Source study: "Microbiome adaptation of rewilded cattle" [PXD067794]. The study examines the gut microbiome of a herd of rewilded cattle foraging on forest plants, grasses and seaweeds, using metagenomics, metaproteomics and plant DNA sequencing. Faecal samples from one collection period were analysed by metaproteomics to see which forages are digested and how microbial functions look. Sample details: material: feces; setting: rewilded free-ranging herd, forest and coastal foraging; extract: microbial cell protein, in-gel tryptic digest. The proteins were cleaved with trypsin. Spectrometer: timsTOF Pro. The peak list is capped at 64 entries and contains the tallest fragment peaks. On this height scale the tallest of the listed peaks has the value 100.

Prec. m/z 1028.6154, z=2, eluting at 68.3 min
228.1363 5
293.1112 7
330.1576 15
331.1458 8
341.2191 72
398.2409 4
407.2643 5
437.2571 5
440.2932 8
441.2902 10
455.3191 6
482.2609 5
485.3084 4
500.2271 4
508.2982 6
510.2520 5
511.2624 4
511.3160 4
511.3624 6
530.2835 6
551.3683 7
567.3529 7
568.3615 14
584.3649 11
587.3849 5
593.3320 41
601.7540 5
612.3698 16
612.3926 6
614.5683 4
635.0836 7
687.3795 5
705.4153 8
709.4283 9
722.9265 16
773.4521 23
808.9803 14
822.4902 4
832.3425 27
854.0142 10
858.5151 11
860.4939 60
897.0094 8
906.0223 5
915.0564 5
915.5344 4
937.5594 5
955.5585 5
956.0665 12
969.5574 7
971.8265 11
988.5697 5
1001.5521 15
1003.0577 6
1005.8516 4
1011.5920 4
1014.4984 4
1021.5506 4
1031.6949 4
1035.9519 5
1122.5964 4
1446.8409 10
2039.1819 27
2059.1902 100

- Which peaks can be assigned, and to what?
  593.3320 is y5+ | 860.4939 is y8+ +PGI | 988.5697 is y9+ +K | 722.9265 is y13++ | 773.4521 is y14++ +T | 808.9803 is y15++ +A | 858.5151 is y16++ +V | 915.0564 is y17++ +L | 228.1363 is b2+ +LN | 341.2191 is b3+ +L | 440.2932 is b4+ +V | 511.3160 is b5+ +A | 612.3698 is b6+ +T | 709.4283 is b7+ +P | 906.0223 is b17++ | 955.5585 is b18++ +V | 854.0142 is b16-NH3++ | 897.0094 is b17-H2O++ | 398.2409 is int NLVA

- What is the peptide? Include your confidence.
  LNLVATPLFVKPGIPYSVK - high, 99%

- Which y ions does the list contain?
  y5, y8, y9, y13, y14, y15, y16 and y17.

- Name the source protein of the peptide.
  Complement component 5 (C5, A0A0F6QMJ3), residues 354 to 372.